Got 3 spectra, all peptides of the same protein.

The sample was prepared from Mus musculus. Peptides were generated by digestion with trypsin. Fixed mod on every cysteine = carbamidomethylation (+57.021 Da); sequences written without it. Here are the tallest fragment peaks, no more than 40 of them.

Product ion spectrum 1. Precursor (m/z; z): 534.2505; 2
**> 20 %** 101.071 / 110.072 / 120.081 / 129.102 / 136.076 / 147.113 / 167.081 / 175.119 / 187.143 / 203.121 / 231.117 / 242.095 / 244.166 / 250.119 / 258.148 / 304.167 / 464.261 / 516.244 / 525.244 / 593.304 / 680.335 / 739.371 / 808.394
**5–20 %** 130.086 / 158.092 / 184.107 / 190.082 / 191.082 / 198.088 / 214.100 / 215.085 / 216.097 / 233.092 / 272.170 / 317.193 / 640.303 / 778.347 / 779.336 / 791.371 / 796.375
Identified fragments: 101.071 (a1) | 120.081 (imm(F)) | 158.092 (y1-17) | 175.119 (y1) | 242.095 (b2-18) | 317.193 (y3) | 464.261 (y4) | 525.244 (precursor-18(2+)) | 593.304 (y5) | 680.335 (y6) | 791.371 (y7-17) | 808.394 (y7)
Best candidate: QMQSEFAAR [99%]

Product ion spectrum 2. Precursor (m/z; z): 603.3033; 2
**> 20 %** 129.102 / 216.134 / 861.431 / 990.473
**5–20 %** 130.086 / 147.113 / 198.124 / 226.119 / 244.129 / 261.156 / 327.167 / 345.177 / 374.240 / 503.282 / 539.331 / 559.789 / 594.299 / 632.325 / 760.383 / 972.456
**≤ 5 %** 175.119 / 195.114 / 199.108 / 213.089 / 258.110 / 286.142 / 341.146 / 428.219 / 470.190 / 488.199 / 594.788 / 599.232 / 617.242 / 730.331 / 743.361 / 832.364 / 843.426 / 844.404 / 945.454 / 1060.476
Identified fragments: 129.102 (y1-18) | 130.086 (y1-17) | 147.113 (y1) | 198.124 (b2-18) | 199.108 (b2-17) | 216.134 (b2) | 244.129 (y2-17) | 258.110 (internal QE) | 261.156 (y2) | 327.167 (b3-18) | 345.177 (b3) | 374.240 (y3) | 428.219 (b4-18) | 488.199 (internal ETQE) | 503.282 (y4) | 559.789 (y9(2+)) | 594.299 (precursor-18(2+)) | 594.788 (precursor-17(2+)) | 632.325 (y5) | 743.361 (y6-17) | 760.383 (y6) | 832.364 (b7) | 843.426 (y7-18) | 844.404 (y7-17) | 861.431 (y7) | 945.454 (b8) | 972.456 (y8-18) | 990.473 (y8)
Best candidate: SKETQEELNK [99%]

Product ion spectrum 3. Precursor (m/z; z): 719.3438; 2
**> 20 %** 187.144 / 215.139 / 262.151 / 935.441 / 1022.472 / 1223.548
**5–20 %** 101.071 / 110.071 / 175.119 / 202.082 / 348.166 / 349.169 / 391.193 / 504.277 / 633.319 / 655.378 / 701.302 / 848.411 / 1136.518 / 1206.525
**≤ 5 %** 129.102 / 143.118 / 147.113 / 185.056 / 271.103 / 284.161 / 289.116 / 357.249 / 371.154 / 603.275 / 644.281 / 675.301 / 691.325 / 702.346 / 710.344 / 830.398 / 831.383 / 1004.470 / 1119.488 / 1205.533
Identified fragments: 101.071 (imm(Q)) | 175.119 (y1) | 187.144 (a2) | 202.082 (internal SN) | 215.139 (b2) | 262.151 (y2) | 271.103 (internal SNS-18) | 284.161 (b3-18) | 289.116 (internal SNS) | 391.193 (y3) | 504.277 (y4) | 603.275 (y11-18(2+)) | 633.319 (y5) | 701.302 (b7-17) | 702.346 (y6-18) | 710.344 (precursor-18(2+)) | 830.398 (y7-18) | 831.383 (y7-17) | 848.411 (y7) | 935.441 (y8) | 1004.470 (y9-18) | 1022.472 (y9) | 1119.488 (y10-17) | 1136.518 (y10) | 1205.533 (y11-18) | 1206.525 (y11-17) | 1223.548 (y11)
Best candidate: TLSNSSQSELESR [99%]

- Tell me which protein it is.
  Golgin subfamily A member 5 (Golga5, Q9QYE6).

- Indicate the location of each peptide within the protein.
  SKETQEELNK (250-259), QMQSEFAAR (368-376), TLSNSSQSELESR (576-588).

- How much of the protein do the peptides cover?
  Together they cover 32 out of 729 residues (4%).